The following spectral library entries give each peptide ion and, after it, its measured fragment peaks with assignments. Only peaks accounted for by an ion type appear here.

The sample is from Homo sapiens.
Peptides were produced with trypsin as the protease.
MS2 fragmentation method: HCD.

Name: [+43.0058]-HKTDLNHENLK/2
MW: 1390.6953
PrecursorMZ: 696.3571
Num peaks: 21
129.102 637 y_1-H2O
130.086 160 y_1-NH3
147.112 295 y_1
260.196 271 y_2
292.140 555 b_2-NH3
309.167 392 b_2
374.239 307 y_3
381.152 135 int NHE
501.225 182 b_8-NH3++
503.281 294 y_4
509.739 301 b_8++
558.247 290 b_9-NH3++
566.759 216 b_9++
687.841 374 p-NH3++
752.368 180 b_6
754.386 156 y_6
867.469 157 y_7
1065.529 227 y_9-H2O
1066.513 202 y_9-NH3
1083.540 999 y_9
1211.636 320 y_10
ID confidence: confident